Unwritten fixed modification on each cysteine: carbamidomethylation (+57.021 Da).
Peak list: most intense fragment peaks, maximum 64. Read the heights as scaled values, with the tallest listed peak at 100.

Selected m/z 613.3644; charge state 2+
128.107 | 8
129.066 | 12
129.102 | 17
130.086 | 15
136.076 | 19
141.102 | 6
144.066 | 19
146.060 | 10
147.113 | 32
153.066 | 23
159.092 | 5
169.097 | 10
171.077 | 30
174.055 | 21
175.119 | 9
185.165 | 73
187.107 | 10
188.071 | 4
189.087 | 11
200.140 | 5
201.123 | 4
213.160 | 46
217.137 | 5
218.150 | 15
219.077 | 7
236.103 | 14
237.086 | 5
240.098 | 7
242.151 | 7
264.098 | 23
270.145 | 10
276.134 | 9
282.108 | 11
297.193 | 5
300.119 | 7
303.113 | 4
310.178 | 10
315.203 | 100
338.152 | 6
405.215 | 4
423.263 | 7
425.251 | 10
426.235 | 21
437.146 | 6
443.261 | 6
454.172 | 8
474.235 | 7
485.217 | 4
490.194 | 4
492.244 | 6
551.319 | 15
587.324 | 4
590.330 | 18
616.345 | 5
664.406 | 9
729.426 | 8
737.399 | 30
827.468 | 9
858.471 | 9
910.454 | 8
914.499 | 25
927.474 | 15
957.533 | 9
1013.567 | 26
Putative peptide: IVVSYLGALYK
Probability: 99%
Calculated monoisotopic mass: 1224.7118 Da | Intensity explained: 35% | Source protein: Uncharacterized protein (A0A8R2LW80) | Protein positions: 128-138 | Organism: Bombyx mori | Measured neutral mass: 1224.714 Da | Order not fixed by the main ion series: I1-V2, G7-A8
Fragment matches: 147.113 -> y1, 310.178 -> y2, 423.263 -> y3, 551.319 -> y5, 664.406 -> y6, 827.468 -> y7, 914.499 -> y8, 1013.567 -> y9, 213.160 -> b2, 129.102 -> y1-18, 130.086 -> y1-17, 185.165 -> a2, 242.151 -> LGA internal, 405.215 -> YLGA internal, 136.076 -> immonium Y

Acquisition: Species sampled: Bombyx mori. Conditions of this sample: material: whole animal; time: egg, freshly laid (white); stage: egg. enzyme=trypsin. Run on Orbitrap Exploris 480, fragmented with HCD.